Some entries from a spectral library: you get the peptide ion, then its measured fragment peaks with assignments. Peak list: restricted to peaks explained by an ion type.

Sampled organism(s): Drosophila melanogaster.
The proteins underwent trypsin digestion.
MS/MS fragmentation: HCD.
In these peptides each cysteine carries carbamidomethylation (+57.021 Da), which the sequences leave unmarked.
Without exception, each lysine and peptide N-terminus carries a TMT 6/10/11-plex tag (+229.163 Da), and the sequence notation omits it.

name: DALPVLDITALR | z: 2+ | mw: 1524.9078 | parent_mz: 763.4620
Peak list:
* 157.134 / 7% <AL-CO internal>
* 158.093 / 16% <y1-NH3>
* 169.134 / 34% <PV-CO internal>
* 173.092 / 7% <TA internal>
* 175.119 / 75% <y1>
* 185.129 / 6% <AL internal>
* 197.129 / 51% <PV internal>
* 201.124 / 9% <LD-CO internal>
* 229.119 / 9% <LD internal>
* 230.171 / 49% <tag ion>
* 268.166 / 11% <ITA-H2O internal>
* 271.177 / 13% <y2-NH3>
* 286.177 / 8% <ITA internal>
* 310.213 / 22% <LPV internal>
* 312.156 / 9% <DIT-H2O internal>
* 328.187 / 5% <VLD internal>
* 330.167 / 5% <DIT internal>
* 345.197 / 100% <b1>
* 359.240 / 9% <y3>
* 388.239 / 55% <a2>
* 416.234 / 87% <b2>
* 425.239 / 68% <PVLD internal>
* 460.288 / 6% <y4>
* 501.324 / 30% <a3>
* 529.319 / 78% <b3>
* 538.324 / 10% <PVLDI internal>
* 573.373 / 65% <y5>
* 626.371 / 8% <b4>
* 688.398 / 5% <y6>
* 725.441 / 28% <b5>
* 953.551 / 11% <b7>
* 997.607 / 21% <y9>
* 1181.724 / 18% <y11>
Estimated confidence: 0.99

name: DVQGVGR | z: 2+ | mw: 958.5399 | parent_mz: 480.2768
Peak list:
* 101.071 / 16% <imm Q>
* 112.087 / 19% <imm R-NH3>
* 157.108 / 5% <y1-H2O>
* 158.093 / 36% <y1-NH3>
* 175.119 / 68% <y1>
* 215.114 / 20% <y2-NH3>
* 230.170 / 100% <tag ion>
* 232.141 / 6% <y2>
* 285.155 / 17% <VQG internal>
* 314.182 / 4% <y3-NH3>
* 345.197 / 60% <b1>
* 371.203 / 5% <y4-NH3>
* 388.230 / 16% <y4>
* 416.270 / 21% <a2>
* 444.265 / 25% <b2>
* 499.263 / 5% <y5-NH3>
* 516.289 / 6% <y5>
* 544.331 / 5% <a3>
* 572.325 / 31% <b3>
* 601.351 / 5% <a4>
* 612.320 / 5% <b4-NH3>
* 615.358 / 51% <y6>
* 629.347 / 49% <b4>
Estimated confidence: 0.99

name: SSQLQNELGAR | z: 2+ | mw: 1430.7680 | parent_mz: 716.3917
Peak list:
* 112.087 / 13% <imm R-NH3>
* 158.093 / 40% <y1-NH3>
* 171.113 / 6% <LG internal>
* 175.119 / 100% <y1>
* 216.098 / 8% <SQ internal>
* 226.082 / 13% <NE-H2O internal>
* 229.130 / 14% <y2-NH3>
* 230.170 / 86% <tag ion>
* 242.150 / 16% <QL internal>
* 243.109 / 8% <QN internal>
* 244.093 / 12% <NE internal>
* 246.157 / 11% <y2>
* 286.151 / 29% <y3-NH3>
* 289.208 / 22% <a1>
* 303.178 / 22% <y3>
* 311.171 / 7% <SQL-H2O internal>
* 317.202 / 25% <b1>
* 329.183 / 6% <SQL internal>
* 372.152 / 10% <QNE internal>
* 376.240 / 8% <a2>
* 386.224 / 6% <b2-H2O>
* 399.235 / 16% <y4-NH3>
* 404.235 / 23% <b2>
* 416.262 / 55% <y4>
* 485.234 / 6% <LQNE internal>
* 504.299 / 20% <a3>
* 514.284 / 6% <b3-H2O>
* 532.294 / 98% <b3>
* 545.305 / 8% <y5>
* 617.382 / 12% <a4>
* 642.322 / 11% <y6-NH3>
* 645.379 / 53% <b4>
* 659.348 / 16% <y6>
* 707.385 / 15% <parent-H2O++>
* 707.878 / 18% <parent-NH3++>
* 745.439 / 9% <a5>
* 769.395 / 5% <y7-H2O>
* 770.380 / 9% <y7-NH3>
* 773.437 / 50% <b5>
* 787.409 / 17% <y7>
* 870.452 / 6% <b6-NH3>
* 887.481 / 33% <b6>
* 900.491 / 34% <y8>
* 988.530 / 20% <a7>
* 999.501 / 6% <b7-NH3>
* 1011.526 / 5% <y9-NH3>
* 1016.524 / 43% <b7>
* 1028.554 / 17% <y9>
* 1115.583 / 40% <y10>
* 1129.605 / 13% <b8>
* 1186.626 / 13% <b9>
Estimated confidence: 0.99